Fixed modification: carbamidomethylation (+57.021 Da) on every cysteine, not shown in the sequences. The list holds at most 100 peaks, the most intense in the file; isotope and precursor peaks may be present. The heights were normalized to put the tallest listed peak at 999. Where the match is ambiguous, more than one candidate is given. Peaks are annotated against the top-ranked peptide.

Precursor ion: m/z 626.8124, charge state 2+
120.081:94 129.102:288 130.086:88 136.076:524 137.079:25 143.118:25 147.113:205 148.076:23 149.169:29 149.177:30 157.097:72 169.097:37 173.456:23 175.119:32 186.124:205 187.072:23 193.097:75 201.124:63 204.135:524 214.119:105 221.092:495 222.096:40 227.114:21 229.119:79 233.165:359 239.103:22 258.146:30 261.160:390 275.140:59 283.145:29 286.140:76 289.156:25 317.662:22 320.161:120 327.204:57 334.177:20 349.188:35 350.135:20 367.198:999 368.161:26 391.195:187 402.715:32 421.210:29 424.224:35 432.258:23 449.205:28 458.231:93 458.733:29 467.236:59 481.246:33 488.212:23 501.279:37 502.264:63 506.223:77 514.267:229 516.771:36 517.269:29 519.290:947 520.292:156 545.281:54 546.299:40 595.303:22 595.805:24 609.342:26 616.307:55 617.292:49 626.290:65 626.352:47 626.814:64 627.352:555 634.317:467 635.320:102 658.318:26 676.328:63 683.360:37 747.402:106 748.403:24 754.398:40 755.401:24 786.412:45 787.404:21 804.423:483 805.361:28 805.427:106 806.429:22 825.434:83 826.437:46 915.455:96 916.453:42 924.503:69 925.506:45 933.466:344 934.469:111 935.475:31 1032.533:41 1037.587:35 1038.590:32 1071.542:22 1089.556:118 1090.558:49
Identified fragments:
y1 +K: 147.113
y3 +RE: 432.258
y4 +S: 519.290
y5 +D: 634.317
y5 2+: 317.662
y6 +L: 747.402
y7 +G: 804.423
y7 2+: 402.715
y8 +E: 933.466
y8 2+: 467.236
y9 +V: 1032.533
y9 2+: 516.771
y10 +G: 1089.556
y10 2+: 545.281
b2 +YG: 221.092
b3 +V: 320.161
b4 +E: 449.205
b5 +G: 506.223
y1-H2O: 129.102
y1-NH3: 130.086
y2-H2O: 258.146
y4-H2O: 501.279
y4-NH3: 502.264
y5-H2O: 616.307
y5-NH3: 617.292
y7-H2O: 786.412
y8-H2O: 915.455
y8-H2O 2+: 458.231
y10-H2O: 1071.542
b5-H2O: 488.212
a2: 193.097
a4: 421.210
precursor 2+: 626.814
internal-GV: 157.097
internal-EG: 187.072
internal-VE-CO: 201.124
internal-VE: 229.119
internal-GVE: 286.140
imm Y: 136.076
imm Y M+1: 137.079
b2 M+1: 222.096
y8-H2O 2+ M+1: 458.733
y9 2+ M+1: 517.269
y4 M+1: 520.292
y5 M+1: 635.320
y6 M+1: 748.403
y7 M+1: 805.427
y7 M+2: 806.429
y8-H2O M+1: 916.453
y8 M+1: 934.469
y8 M+2: 935.475
y10 M+1: 1090.558
Best hit: YGVEGLDSREK - confident
Mods: none | Formula: C53H85N15O20 | Theoretical neutral mass: 1251.6095 Da | Share of listed intensity explained: 56% | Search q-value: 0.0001 | From protein: Autotransporter-associated N-terminal domain-containing protein (PSR69_07295, A0AAX3M9Z0) | Location: 1895-1905 | Organism: Fusobacterium nucleatum | Neutral mass: 1251.610 Da

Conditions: The sample was sourced from Fusobacterium nucleatum subsp. nucleatum ATCC 23726. Experimental condition: strain: ATCC 23726; material: cells; genome: NZ_CP028109.1. Digestion protease: trypsin. Which instrument and fragmentation? Orbitrap Fusion and HCD.